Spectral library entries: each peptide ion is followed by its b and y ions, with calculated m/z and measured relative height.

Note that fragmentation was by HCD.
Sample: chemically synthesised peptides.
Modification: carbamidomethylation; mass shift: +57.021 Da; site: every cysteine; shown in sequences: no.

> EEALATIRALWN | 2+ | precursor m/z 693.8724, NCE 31
133.061|10 <y1>
259.092|40 <b2>
319.140|17 <y2>
330.130|67 <b3>
443.214|9 <b4>
478.264|3 <b9^2>
514.251|4 <b5>
615.298|2 <b6>
627.846|4 <b11^2>
659.362|20 <y5>
772.446|19 <y6>
873.494|64 <y7>
884.484|6 <b8>
944.531|100 <y8>
955.521|8 <b9>
1057.615|28 <y9>
1068.605|37 <b10>
1128.652|27 <y10>
1254.684|4 <b11>
1257.695|1 <y11>

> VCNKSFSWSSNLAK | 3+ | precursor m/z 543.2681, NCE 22
147.113|8 <y1>
218.150|4 <y2>
260.106|23 <b2>
310.174|7 <y6^2>
331.234|2 <y3>
368.676|6 <b6^2>
374.149|2 <b3>
412.192|10 <b7^2>
445.277|3 <y4>
446.730|9 <y8^2>
505.232|15 <b8^2>
520.264|3 <y9^2>
532.309|26 <y5>
548.748|7 <b9^2>
589.276|5 <b5>
619.341|86 <y6>
627.828|4 <y11^2>
649.285|2 <b11^2>
684.849|85 <y12^2>
705.827|12 <b12^2>
736.345|8 <b6>
741.346|4 <b13^2>
764.864|100 <y13^2>
805.420|25 <y7>
823.377|16 <b7>
892.452|14 <y8>
1009.456|2 <b8>
1039.521|2 <y9>
1126.553|3 <y10>

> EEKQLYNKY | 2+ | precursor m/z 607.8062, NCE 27
182.081|52 <y1>
259.092|27 <b2>
310.176|96 <y2>
387.187|18 <b3>
424.219|72 <y3>
478.764|100 <y7^2>
515.246|48 <b4>
517.269|72 <b8^2>
543.285|66 <y8^2>
587.282|95 <y4>
628.330|41 <b5>
700.366|88 <y5>
791.393|32 <b6>
828.425|66 <y6>
905.436|39 <b7>
956.520|54 <y7>
1033.531|19 <b8>
1085.563|4 <y8>

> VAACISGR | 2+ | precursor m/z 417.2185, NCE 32
171.113|48 <b2>
175.119|12 <y1>
232.140|4 <y2>
242.150|5 <b3>
296.647|13 <y5^2>
319.172|30 <y3>
332.166|3 <y6^2>
432.257|43 <y4>
592.287|51 <y5>
663.324|100 <y6>
734.361|54 <y7>